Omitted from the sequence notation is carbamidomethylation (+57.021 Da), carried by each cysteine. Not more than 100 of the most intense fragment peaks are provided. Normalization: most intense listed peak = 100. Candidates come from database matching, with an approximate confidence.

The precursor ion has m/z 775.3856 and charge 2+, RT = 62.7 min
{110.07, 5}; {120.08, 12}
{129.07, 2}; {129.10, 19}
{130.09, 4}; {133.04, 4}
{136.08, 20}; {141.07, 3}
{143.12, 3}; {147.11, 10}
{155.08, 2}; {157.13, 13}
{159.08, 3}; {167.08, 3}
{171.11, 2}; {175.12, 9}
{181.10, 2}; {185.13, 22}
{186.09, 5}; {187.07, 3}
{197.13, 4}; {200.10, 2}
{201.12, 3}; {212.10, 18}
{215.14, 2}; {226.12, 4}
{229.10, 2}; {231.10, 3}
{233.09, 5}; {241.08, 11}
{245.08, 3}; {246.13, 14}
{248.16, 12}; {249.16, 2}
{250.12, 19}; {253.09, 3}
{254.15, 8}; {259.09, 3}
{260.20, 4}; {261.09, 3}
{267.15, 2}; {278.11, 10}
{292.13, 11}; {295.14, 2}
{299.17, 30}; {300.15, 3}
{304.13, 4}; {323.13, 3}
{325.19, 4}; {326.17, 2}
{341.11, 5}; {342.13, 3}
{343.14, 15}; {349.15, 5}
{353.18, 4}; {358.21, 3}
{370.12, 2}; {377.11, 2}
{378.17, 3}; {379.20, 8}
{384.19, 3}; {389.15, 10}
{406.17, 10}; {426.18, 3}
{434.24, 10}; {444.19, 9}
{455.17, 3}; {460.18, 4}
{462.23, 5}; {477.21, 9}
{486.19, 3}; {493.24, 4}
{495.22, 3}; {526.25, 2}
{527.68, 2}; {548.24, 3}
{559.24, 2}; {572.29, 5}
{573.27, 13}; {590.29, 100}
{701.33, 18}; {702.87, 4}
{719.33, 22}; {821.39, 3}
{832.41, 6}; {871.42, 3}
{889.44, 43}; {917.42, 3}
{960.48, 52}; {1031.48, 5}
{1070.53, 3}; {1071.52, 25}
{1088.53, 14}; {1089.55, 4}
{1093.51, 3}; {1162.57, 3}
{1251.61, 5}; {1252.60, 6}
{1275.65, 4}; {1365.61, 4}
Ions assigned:
y1 +K	147.11
y2 +T	248.16
y3 +M	379.20
y4 +N	493.24
y6 +EP	719.33
y8 +GI	889.44
y10 +QA	1088.53
y11 +Y	1251.61
b2 +IA	185.13
b3 +N	299.17
b4 +Y	462.23
b5 +Q	590.29
b9	960.48
y1-H2O	129.10
y1-NH3	130.09
y10-H2O	1070.53
y10-NH3	1071.52
b5-H2O	572.29
b5-NH3	573.27
b7-NH3	701.33
a2	157.13
a4	434.24
int. AG	129.07
int. GI-CO	143.12
int. GI	171.11
int. AN	186.09
int. QA	200.10
int. PN	212.10
int. NY-CO	250.12
int. NY	278.11
int. YQ	292.13
int. PNM	343.14
int. ANY	349.15
int. NYQ	406.17
int. PNMT	444.19
int. ANYQ	477.21
Imm-Y	136.08
y11 M+1	1252.60
Best candidate: IANYQAGIEPNMTK
Reliability: 99%
Other possibilities: none close
Mods: none | Molecular formula: C67H108N18O22S | Precursor mass error: -2.6 ppm | Backbone bonds with an ion: 11 of 13 | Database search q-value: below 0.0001 | Protein: SLC12A4_6 (MEDL_64406, A0A8S3VH39) | Location: 119-132 | Protein's organism: Mytilus edulis | Observed mass: 1548.757 Da

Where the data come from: Sample from Mytilus edulis. Cleavage enzyme: trypsin. Instrument: Q Exactive.